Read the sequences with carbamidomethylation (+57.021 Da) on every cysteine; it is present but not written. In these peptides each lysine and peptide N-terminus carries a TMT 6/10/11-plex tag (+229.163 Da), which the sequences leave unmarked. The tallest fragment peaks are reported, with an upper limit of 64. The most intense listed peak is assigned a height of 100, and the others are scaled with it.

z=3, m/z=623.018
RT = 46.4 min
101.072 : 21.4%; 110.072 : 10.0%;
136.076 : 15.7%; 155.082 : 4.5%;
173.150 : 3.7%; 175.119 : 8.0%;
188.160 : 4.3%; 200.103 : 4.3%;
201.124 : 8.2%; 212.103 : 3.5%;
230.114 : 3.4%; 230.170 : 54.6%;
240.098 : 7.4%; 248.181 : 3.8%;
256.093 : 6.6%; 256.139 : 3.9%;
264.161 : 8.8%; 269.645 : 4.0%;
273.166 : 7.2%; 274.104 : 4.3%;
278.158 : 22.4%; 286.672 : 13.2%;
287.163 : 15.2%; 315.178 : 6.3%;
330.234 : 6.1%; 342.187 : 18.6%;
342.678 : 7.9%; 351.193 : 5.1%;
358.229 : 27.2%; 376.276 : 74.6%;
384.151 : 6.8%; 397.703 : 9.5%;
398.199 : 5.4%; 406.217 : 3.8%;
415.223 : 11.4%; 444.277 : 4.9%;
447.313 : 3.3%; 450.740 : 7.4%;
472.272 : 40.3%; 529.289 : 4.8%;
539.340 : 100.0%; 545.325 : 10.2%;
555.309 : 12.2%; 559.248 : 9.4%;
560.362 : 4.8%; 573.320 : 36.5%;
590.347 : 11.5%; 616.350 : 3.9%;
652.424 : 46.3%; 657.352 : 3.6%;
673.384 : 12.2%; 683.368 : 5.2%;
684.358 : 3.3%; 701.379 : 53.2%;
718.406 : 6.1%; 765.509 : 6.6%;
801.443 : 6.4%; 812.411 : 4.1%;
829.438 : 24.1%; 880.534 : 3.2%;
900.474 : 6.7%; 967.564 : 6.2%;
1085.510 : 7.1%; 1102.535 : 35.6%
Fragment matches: 539.340: y2 | 376.276: y1 | 230.170: whole tag | 701.379: b4 | 652.424: y3 | 472.272: b2 | 573.320: b3 | 1102.535: b8 | 358.229: b1 | 829.438: b5 | 101.072: imm(Q) | 136.076: imm(Y) | 555.309: b3-H2O | 673.384: a4 | 545.325: a3 | 1085.510: b8-NH3 | 900.474: b6 | 256.093: internal ASD-H2O | 765.509: y4 | 801.443: a5 | 967.564: y6 | 330.234: a1 | 683.368: b4-H2O | 444.277: a2 | 200.103: internal QA | 274.104: internal ASD | 812.411: b5-NH3 | 212.103: internal TQ-H2O | 230.114: internal TQ | 684.358: b4-NH3 | 880.534: y5
Leading candidate: QNTQQASDILYK
How sure: confident
Modified residues: only the fixed ones
Explained intensity: 72%
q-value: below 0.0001
Neutral mass: 1866.032 Da
Stretches of unproven order: none

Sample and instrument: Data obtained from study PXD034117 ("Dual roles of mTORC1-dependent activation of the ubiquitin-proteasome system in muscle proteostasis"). In terms of species, the sample is from Mus musculus. Sample details: material: skeletal muscle. The digestion used trypsin. Spectrometer: Q Exactive HF.